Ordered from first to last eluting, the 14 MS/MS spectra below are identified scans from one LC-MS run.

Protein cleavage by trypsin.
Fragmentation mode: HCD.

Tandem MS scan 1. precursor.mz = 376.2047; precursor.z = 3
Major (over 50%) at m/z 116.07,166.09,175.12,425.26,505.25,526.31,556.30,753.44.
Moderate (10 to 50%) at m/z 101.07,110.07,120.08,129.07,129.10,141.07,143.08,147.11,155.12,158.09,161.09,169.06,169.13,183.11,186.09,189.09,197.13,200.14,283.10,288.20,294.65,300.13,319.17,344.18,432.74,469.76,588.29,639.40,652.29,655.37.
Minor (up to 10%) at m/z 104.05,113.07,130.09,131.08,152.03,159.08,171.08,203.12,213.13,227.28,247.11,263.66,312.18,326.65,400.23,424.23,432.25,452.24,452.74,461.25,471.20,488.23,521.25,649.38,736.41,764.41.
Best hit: STGQNLTHLR, firm, 99%
Share of listed intensity explained: 35%
Residues whose order the peaks leave open: S1-T2, G3-Q4
Explained peaks: {"y4": 526.31, "y1": 175.12, "y6": 753.44, "y3": 425.26, "a2": 161.09, "y5": 639.40, "y2": 288.20, "y7-NH3++": 432.74, "Imm-H": 110.07, "b2": 189.09, "Imm-Q": 101.07, "int GQN": 300.13, "y8++": 469.76, "y1-NH3": 158.09, "y3++": 213.13, "b2-H2O": 171.08, "y7-H2O++": 432.25, "y6-NH3": 736.41, "y4++": 263.66, "y8-NH3++": 461.25}

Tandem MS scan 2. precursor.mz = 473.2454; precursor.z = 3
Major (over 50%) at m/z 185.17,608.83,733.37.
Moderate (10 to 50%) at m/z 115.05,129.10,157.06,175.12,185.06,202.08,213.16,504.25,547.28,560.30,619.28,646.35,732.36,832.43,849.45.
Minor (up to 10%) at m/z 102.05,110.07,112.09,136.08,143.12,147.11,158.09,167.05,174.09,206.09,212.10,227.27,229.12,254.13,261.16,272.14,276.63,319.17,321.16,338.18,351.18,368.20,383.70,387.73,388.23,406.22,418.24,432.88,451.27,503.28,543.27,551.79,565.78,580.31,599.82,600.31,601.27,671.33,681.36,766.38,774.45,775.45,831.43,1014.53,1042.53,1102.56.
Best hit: SNPNRPATEIYR, firm, 99%
Share of listed intensity explained: 38%
Residues whose order the peaks leave open: S1-N2, P6-A7
Explained peaks: {"y10++": 608.83, "y1": 175.12, "y7": 849.45, "y9++": 560.30, "b2": 202.08, "b2-NH3": 185.06, "Imm-Y": 136.08, "y3": 451.27, "y7-H2O": 831.43, "y10-NH3++": 600.31, "int PNR": 368.20, "y2": 338.18, "y10+++": 406.22, "y4": 580.31, "a2": 174.09, "b5-NH3++": 276.63, "y8++": 503.28, "y5": 681.36, "y1-NH3": 158.09, "y10-H2O++": 599.82, "y2-NH3": 321.16, "Imm-R-NH3": 112.09, "Imm-E": 102.05, "y9-NH3++": 551.79, "y9-NH3": 1102.56}

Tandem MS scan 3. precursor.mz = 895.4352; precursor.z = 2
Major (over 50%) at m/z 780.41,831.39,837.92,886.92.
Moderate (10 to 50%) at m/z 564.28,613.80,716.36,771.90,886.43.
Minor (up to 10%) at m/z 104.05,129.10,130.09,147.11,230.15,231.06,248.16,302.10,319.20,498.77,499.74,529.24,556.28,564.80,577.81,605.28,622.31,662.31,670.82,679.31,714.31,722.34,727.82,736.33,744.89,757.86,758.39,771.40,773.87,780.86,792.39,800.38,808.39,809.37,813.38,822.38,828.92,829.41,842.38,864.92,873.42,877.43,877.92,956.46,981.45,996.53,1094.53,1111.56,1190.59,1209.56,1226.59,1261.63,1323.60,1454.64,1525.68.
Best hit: DDAARANQRLDNMATK, firm, 99%
Share of listed intensity explained: 71%
Residues whose order the peaks leave open: A4-R5
Explained peaks: {"y14++": 780.41, "precursor-NH3++": 886.92, "y15++": 837.92, "b11++": 613.80, "precursor-H2O++": 886.43, "y5": 564.28, "y14-NH3++": 771.90, "b15++": 822.38, "y15-NH3++": 829.41, "y2": 248.16, "b11": 1226.59, "b11-NH3": 1209.56, "y11": 1261.63, "y14-H2O++": 771.40, "y1-H2O": 129.10, "b12++": 670.82, "b3": 302.10, "y1": 147.11, "y3": 319.20, "b10++": 556.28, "b5": 529.24, "y15-H2O++": 828.92, "b12-NH3++": 662.31, "b12-NH3": 1323.60, "b13++": 736.33, "b14-NH3": 1525.68, "y7": 792.39, "b2": 231.06, "y1-NH3": 130.09, "b11-NH3++": 605.28, "y6": 679.31, "y2-H2O": 230.15, "b10-NH3": 1094.53, "y11-H2O++": 622.31, "b9-NH3": 981.45, "b13-NH3++": 727.82, "b10": 1111.56, "b15-H2O++": 813.38, "b13-NH3": 1454.64, "b9++": 499.74, "b7": 714.31, "y10": 1190.59, "y13++": 744.89, "b8": 842.38, "Imm-M": 104.05}

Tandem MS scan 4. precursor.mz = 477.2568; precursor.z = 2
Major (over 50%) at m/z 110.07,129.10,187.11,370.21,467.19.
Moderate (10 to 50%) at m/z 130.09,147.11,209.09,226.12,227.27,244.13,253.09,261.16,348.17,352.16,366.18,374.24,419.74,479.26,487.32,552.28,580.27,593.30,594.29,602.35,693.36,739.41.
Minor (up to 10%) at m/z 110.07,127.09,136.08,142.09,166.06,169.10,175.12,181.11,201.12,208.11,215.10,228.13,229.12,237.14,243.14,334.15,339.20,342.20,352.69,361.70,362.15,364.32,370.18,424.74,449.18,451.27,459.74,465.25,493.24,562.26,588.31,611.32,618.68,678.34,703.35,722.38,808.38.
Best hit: DVHDILNK, firm, 99%
Share of listed intensity explained: 83%
Residues whose order the peaks leave open: none
Explained peaks: {"y1-H2O": 129.10, "y6++": 370.21, "Imm-H": 110.07, "b4": 467.19, "a2": 187.11, "b5": 580.27, "int HD": 253.09, "b3": 352.16, "y1": 147.11, "y2": 261.16, "y1-NH3": 130.09, "int HDI": 366.18, "y5": 602.35, "y6": 739.41, "int HDIL": 479.26, "y2-NH3": 244.13, "a5": 552.28, "y3": 374.24, "b6": 693.36, "y4": 487.32, "y7++": 419.74, "y6-NH3++": 361.70, "b3-H2O": 334.15, "int DI": 229.12, "int VH": 237.14, "int DIL": 342.20, "int LN": 228.13, "b4-H2O": 449.18, "int VHDI": 465.25, "y2-H2O": 243.14, "int DI-CO": 201.12, "b2": 215.10, "y6-NH3": 722.38, "b5-H2O": 562.26}

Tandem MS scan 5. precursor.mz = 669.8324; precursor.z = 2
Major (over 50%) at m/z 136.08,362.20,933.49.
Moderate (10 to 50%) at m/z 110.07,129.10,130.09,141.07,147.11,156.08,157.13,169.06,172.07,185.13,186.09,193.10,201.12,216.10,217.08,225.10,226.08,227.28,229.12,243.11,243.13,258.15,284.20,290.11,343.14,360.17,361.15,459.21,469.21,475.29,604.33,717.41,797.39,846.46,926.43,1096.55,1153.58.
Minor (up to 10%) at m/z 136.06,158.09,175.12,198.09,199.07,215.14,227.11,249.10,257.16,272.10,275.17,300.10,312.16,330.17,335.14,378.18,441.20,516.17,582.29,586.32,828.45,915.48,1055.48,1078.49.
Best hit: ANGYSELEISQK, firm, 99%
Share of listed intensity explained: 63%
Residues whose order the peaks leave open: A1-N2
Explained peaks: {"y8": 933.49, "y3": 362.20, "Imm-Y": 136.08, "b2": 186.09, "b3": 243.11, "y4": 475.29, "y6": 717.41, "y5": 604.33, "y1": 147.11, "b2-NH3": 169.06, "y1-H2O": 129.10, "y10": 1153.58, "y7": 846.46, "int SELE": 459.21, "y9": 1096.55, "int EL": 243.13, "y1-NH3": 130.09, "int IS": 201.12, "y2-NH3": 258.15, "int NG": 172.07, "int SE": 217.08, "b3-H2O": 225.10, "int SQ": 216.10, "b3-NH3": 226.08, "y2": 275.17, "int SQ-H2O": 198.09, "int SEL-H2O": 312.16, "y2-H2O": 257.16, "int SEL": 330.17, "y7-H2O": 828.45, "a2": 158.09, "y5-H2O": 586.32, "y8-H2O": 915.48, "int SE-H2O": 199.07, "int NGY": 335.14, "int EL-CO": 215.14}

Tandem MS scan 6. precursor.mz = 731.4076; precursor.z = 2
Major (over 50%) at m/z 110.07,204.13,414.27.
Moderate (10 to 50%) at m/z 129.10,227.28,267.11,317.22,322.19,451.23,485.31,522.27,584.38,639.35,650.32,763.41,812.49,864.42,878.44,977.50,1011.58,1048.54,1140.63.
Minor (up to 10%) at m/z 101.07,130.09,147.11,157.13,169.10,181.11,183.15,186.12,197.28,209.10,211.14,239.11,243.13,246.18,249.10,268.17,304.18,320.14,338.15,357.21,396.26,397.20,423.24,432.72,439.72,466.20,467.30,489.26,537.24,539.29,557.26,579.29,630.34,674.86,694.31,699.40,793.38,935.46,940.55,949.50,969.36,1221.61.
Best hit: LAHEAQLDVAPLGK, firm, 99%
Share of listed intensity explained: 87%
Residues whose order the peaks leave open: none
Explained peaks: {"y4": 414.27, "Imm-H": 110.07, "y2": 204.13, "b3": 322.19, "y12++": 639.35, "b8": 878.44, "y10": 1011.58, "b10": 1048.54, "int HE": 267.11, "y5": 485.31, "b9": 977.50, "b4": 451.23, "y11": 1140.63, "b5": 522.27, "b6": 650.32, "y3": 317.22, "y1-H2O": 129.10, "y6": 584.38, "b7": 763.41, "y8": 812.49, "int PL": 211.14, "int AH": 209.10, "y1": 147.11, "int AHE": 338.15, "y7": 699.40, "int VAP": 268.17, "int PL-CO": 183.15, "y13++": 674.86, "y4-H2O": 396.26, "y9": 940.55, "b8++": 439.72, "y2-H2O": 186.12, "y1-NH3": 130.09, "int AHE-H2O": 320.14, "a4": 423.24, "b3-H2O": 304.18, "b9++": 489.26, "int HE-CO": 239.11, "y12-H2O++": 630.34, "int HEAQ": 466.20, "int HE-H2O": 249.10, "int AH-CO": 181.11, "a2": 157.13, "int AP": 169.10, "Imm-Q": 101.07}

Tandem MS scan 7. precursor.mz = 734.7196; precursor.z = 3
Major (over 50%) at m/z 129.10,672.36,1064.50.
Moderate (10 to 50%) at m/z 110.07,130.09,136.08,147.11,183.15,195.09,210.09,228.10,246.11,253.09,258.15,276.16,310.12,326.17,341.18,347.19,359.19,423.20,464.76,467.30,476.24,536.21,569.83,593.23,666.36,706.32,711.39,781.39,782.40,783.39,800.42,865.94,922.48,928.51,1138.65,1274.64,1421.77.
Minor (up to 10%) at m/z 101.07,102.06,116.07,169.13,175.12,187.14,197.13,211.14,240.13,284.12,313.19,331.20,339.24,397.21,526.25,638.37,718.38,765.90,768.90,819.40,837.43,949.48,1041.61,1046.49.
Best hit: GSTLLGHDPADPLKQPVEAEK, firm, 99%
Share of listed intensity explained: 89%
Residues whose order the peaks leave open: G1-T3, P9-A10, P12-L13, P16-V17
Explained peaks: {"y1-H2O": 129.10, "y6": 672.36, "b11": 1064.50, "b3-H2O": 228.10, "y10++": 569.83, "y7-NH3": 783.39, "Imm-H": 110.07, "y1": 147.11, "b8": 781.39, "y8": 928.51, "y10": 1138.65, "int GHD": 310.12, "y16++": 865.94, "y13++": 711.39, "y7-H2O": 782.40, "y1-NH3": 130.09, "b4-H2O": 341.18, "y3": 347.19, "y7": 800.42, "int PL-CO": 183.15, "int HD": 253.09, "y13": 1421.77, "int LGHD": 423.20, "b4": 359.19, "b13": 1274.64, "int GH": 195.09, "y4": 476.24, "int PLKQ": 467.30, "y17++": 922.48, "y8++": 464.76, "b7": 666.36, "y2": 276.16, "b3": 246.11, "y2-H2O": 258.15, "int DPL": 326.17, "b11-H2O": 1046.49, "Imm-Q": 101.07, "int PV-CO": 169.13, "a4": 331.20, "int PLK": 339.24, "int PVEAE": 526.25, "int ADPL": 397.21, "int PL": 211.14, "Imm-E": 102.06, "int DPA": 284.12, "y14++": 768.90, "b10": 949.48, "y15++": 837.43, "int PV": 197.13, "a7": 638.37, "b15++": 765.90}

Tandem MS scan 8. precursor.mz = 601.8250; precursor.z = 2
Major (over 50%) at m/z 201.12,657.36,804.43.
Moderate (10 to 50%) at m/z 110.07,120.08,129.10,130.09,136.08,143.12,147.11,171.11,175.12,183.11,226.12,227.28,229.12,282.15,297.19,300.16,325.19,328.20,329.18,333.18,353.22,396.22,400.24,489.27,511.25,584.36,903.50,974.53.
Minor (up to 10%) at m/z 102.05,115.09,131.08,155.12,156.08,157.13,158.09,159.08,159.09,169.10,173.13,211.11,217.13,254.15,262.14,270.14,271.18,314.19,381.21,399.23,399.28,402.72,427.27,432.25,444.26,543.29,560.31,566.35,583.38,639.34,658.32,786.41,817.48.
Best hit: EVAVFPAGVADK, firm, 99%
Share of listed intensity explained: 65%
Residues whose order the peaks leave open: E1-V2
Explained peaks: {"y7": 657.36, "a2": 201.12, "y8": 804.43, "b3": 300.16, "b2": 229.12, "b3-H2O": 282.15, "Imm-F": 120.08, "y10": 974.53, "y3": 333.18, "int VA-CO": 143.12, "y5": 489.27, "int PAGV": 325.19, "y1-H2O": 129.10, "int PAGVAD": 511.25, "y1": 147.11, "int VA": 171.11, "y7++": 329.18, "y9": 903.50, "int PAGVA": 396.22, "int PAG": 226.12, "y1-NH3": 130.09, "b2-H2O": 211.11, "b4-H2O": 381.21, "y7-H2O": 639.34, "a1": 102.05, "y6": 560.31, "y2": 262.14, "y8++": 402.72, "y4": 432.25, "int PA": 169.10, "y8-H2O": 786.41}

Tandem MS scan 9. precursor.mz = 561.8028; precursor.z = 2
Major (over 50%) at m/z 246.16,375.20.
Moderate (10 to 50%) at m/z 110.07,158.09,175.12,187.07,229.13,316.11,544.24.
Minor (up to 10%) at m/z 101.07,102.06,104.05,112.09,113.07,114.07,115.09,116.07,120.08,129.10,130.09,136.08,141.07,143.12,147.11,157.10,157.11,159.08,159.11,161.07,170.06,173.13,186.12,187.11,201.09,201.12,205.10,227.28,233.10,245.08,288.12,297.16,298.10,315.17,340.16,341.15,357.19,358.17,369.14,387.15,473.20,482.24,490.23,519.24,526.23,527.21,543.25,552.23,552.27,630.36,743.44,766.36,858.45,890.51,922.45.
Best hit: TMFIGGLQGAK, good, 90%
Share of listed intensity explained: 6%
Residues whose order the peaks leave open: T1-M2, G5-A10
Explained peaks: {"a2": 205.10, "y7": 630.36, "Imm-F": 120.08, "b2": 233.10, "y1-H2O": 129.10, "y9": 890.51, "y1": 147.11, "Imm-Q": 101.07, "y8": 743.44, "y2-NH3": 201.12, "Imm-M": 104.05, "y1-NH3": 130.09}

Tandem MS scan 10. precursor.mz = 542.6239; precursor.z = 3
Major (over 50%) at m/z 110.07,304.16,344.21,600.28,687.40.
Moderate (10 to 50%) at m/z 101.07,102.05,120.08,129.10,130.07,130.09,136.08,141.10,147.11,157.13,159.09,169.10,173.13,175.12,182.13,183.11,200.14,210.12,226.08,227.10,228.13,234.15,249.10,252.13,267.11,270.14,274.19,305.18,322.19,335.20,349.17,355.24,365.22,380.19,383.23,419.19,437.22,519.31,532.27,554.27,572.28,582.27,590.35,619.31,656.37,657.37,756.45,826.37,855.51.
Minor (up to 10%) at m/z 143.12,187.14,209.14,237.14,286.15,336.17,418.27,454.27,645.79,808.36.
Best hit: EHLGYPELPATIASK, firm, 99%
Share of listed intensity explained: 59%
Residues whose order the peaks leave open: E1-H2
Explained peaks: {"y7": 687.40, "b5": 600.28, "y7++": 344.21, "Imm-H": 110.07, "b7": 826.37, "y6": 590.35, "Imm-Y": 136.08, "b2": 267.11, "a5": 572.28, "y5": 519.31, "int PE": 227.10, "y1-H2O": 129.10, "int PAT": 270.14, "b3": 380.19, "y3": 305.18, "y1": 147.11, "int PA-CO": 141.10, "int PA": 169.10, "b4": 437.22, "y2": 234.15, "int PAT-H2O": 252.13, "b5-H2O": 582.27, "b10++": 554.27, "a1": 102.05, "b2-H2O": 249.10, "b6++": 349.17, "y7-H2O++": 335.20, "y1-NH3": 130.09, "int LPAT": 383.23, "b7-H2O": 808.36, "int PATIA": 454.27, "y4": 418.27}

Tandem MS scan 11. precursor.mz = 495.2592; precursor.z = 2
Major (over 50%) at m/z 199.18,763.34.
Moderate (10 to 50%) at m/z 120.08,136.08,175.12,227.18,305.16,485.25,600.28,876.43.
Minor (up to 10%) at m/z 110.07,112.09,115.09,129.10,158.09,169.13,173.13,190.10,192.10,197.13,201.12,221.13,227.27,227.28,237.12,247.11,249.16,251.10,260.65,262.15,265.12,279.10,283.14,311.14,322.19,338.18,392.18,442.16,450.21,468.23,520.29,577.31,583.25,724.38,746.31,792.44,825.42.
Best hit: IIYDYFR, firm, 99%
Share of listed intensity explained: 85%
Residues whose order the peaks leave open: none
Explained peaks: {"y5": 763.34, "a2": 199.18, "y3": 485.25, "Imm-Y": 136.08, "y6": 876.43, "y1": 175.12, "y4": 600.28, "y2-NH3": 305.16, "b2": 227.18, "Imm-F": 120.08, "int YD": 279.10, "y3-NH3": 468.23, "int YDY": 442.16, "y2": 322.19, "y5-NH3": 746.31, "y1-NH3": 158.09, "int YF-CO": 283.14, "y4-NH3": 583.25, "int YD-CO": 251.10, "int YF": 311.14, "int IYD": 392.18, "Imm-R-NH3": 112.09}

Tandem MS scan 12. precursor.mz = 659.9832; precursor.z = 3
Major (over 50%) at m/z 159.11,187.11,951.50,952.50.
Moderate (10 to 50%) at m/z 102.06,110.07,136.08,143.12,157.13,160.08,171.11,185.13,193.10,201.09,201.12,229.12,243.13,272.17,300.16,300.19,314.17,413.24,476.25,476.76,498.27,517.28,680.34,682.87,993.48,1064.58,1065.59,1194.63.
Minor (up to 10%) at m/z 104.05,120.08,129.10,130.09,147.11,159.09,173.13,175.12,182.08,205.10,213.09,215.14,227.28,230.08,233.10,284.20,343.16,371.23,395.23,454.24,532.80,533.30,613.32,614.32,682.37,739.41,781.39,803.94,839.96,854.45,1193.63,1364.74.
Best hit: VEVAGWVEDPDTYPMAAK, good, 90%
Share of listed intensity explained: 16%
Residues whose order the peaks leave open: V1-E2, V3-D9, P10-D11, P14-A17
Explained peaks: {"Imm-Y": 136.08, "a3": 300.19, "y5": 517.28, "Imm-E": 102.06, "a2": 201.12, "b2": 229.12, "y6": 680.34, "y9": 993.48, "Imm-W": 159.09, "Imm-M": 104.05, "y1-H2O": 129.10, "y1": 147.11, "y7": 781.39, "y1-NH3": 130.09}
Looks chimeric with: SVLAELGLELPGGNKPEPR (3+), giving y1 175.12, b2 187.11, y2 272.17, b4 371.23, y4 498.27, y8 854.45, y9 951.50, y10 1064.58, y11 1193.63

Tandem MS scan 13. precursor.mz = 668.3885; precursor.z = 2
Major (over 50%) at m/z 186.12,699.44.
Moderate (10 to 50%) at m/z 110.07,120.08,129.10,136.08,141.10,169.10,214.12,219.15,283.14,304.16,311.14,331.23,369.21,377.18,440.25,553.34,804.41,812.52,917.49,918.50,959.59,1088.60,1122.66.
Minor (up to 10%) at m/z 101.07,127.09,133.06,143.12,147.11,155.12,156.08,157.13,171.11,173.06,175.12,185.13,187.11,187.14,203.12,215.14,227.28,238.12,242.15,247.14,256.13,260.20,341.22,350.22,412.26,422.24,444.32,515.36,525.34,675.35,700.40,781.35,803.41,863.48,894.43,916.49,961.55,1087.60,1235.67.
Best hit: NVYFIPSALALK, firm, 99%
Share of listed intensity explained: 64%
Residues whose order the peaks leave open: N1-V2, P6-S7
Explained peaks: {"a2": 186.12, "y7": 699.44, "b2": 214.12, "Imm-Y": 136.08, "Imm-F": 120.08, "b3": 377.18, "int PSALA": 440.25, "y10": 1122.66, "int YF": 311.14, "int YF-CO": 283.14, "y8": 812.52, "y9": 959.59, "int IPSA": 369.21, "int PSALAL": 553.34, "y1-H2O": 129.10, "y3": 331.23, "int PSA": 256.13, "int AL-CO": 157.13, "y7-H2O++": 341.22, "int PSA-H2O": 238.12, "y1": 147.11, "y4": 444.32, "b7-H2O": 803.41, "y5": 515.36, "int AL": 185.13, "y7++": 350.22, "y2": 260.20}

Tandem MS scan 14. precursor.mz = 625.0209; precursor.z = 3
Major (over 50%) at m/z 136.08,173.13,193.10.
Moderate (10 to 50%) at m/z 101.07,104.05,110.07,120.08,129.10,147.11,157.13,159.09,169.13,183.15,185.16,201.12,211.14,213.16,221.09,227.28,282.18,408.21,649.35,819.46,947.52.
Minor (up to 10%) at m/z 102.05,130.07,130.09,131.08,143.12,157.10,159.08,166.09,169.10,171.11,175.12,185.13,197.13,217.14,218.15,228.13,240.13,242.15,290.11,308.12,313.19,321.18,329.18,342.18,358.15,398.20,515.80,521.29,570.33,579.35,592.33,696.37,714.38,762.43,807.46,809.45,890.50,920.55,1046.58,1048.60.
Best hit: SAIGAGLGSLVGAGIGALSSSK, firm, 99%
Share of listed intensity explained: 26%
Residues whose order the peaks leave open: S1-A2, I3-G4, A5-L7, G8-S9
Explained peaks: {"y7": 649.35, "y11": 947.52, "y9": 819.46, "y1-H2O": 129.10, "y4": 408.21, "y1": 147.11, "a2": 131.08, "b9-H2O": 696.37, "y12": 1046.58, "b2": 159.08, "y1-NH3": 130.09, "y3": 321.18, "b10-H2O": 809.45, "y5": 521.29, "int AIG": 242.15, "b4": 329.18, "y10": 890.50, "y6": 592.33, "int GLG": 228.13, "y8": 762.43, "b9": 714.38, "int AIGA": 313.19, "b7": 570.33}